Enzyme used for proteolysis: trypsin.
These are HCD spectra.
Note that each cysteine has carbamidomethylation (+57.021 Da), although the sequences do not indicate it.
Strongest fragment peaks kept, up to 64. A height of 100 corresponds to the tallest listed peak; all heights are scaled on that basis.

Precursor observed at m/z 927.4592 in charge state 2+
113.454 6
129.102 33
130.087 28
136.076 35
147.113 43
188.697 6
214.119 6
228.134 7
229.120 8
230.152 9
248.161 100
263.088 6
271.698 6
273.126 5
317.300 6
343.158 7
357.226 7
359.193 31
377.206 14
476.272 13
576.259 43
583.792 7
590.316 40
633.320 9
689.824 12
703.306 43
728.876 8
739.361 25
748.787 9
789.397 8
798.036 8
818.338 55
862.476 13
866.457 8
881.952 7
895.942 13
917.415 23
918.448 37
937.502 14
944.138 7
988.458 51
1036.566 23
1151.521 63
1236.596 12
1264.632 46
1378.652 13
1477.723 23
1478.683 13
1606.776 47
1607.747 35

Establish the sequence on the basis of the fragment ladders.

In neutral form, the 2+ precursor at m/z 927.4592 has a mass of 1852.904 Da.

y ladder from the C-terminus, baseline water + proton = 19.018:
y1 147.113: +128.095 = K
y2 248.161: +101.048 = T
y3 377.206: +129.045 = E
y4 476.272: +99.066 = V
y5 590.316: +114.044 = N
y7 866.457: +276.141 = possibly L/I + Y (order not shown)
y8 937.502: +71.045 = A
y9 1036.566: +99.064 = V
From the last y ion to the intact peptide (MH+): 817.35 = a gap that this step does not resolve

b-ion ladder, read starting at the N-terminus, from a single proton (1.007):
b? 357.226: +356.219 = a gap that this step does not resolve
b? 703.306: +346.080 = a gap that this step does not resolve
b? 818.338: +115.032 = D
b? 917.415: +99.077 = V
b? 988.458: +71.043 = A
b? 1151.521: +163.063 = Y
b? 1378.652: +227.131 = possibly A + R, or L/I + N, or Q + V (order not shown)
b? 1477.723: +99.071 = V
b? 1606.776: +129.053 = E
Step from the final b ion to the whole peptide (MH+ - H2O): 229.12 = possibly K + T, or Q + T (order not shown)

b 1151.521 plus y 590.316 differs from the neutral mass plus two protons by 113.08 = L/I

These singly charged ions give only part of the sequence: <gap 356.219><gap 346.080>DVAYLNVETK. Mass does not tell L from I, so L stands for either.

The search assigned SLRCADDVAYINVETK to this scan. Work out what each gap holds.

356.219 = SLR (calculated 356.217)
346.080 = C(+57.02)AD (calculated 346.095)
Its calculated mass is 1852.899 Da, and the precursor gives 1852.904.

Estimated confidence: confident
What each peak is:
m/z 129.102: y1-H2O
m/z 130.087: y1-NH3
m/z 136.076: immonium Y
m/z 147.113: y1
m/z 214.119: NV internal
m/z 228.134: IN internal
m/z 229.120: VE internal
m/z 230.152: y2-H2O
m/z 248.161: y2
m/z 357.226: b3
m/z 359.193: y3-H2O
m/z 377.206: y3
m/z 476.272: y4
m/z 576.259: b10++
m/z 590.316: y5
m/z 689.824: b12++
m/z 703.306: b6
m/z 739.361: b13++
m/z 818.338: b7
m/z 866.457: y7
m/z 917.415: b8
m/z 918.448: precursor-H2O++
m/z 937.502: y8
m/z 988.458: b9
m/z 1036.566: y9
m/z 1151.521: b10
m/z 1378.652: b12
m/z 1477.723: b13
m/z 1606.776: b14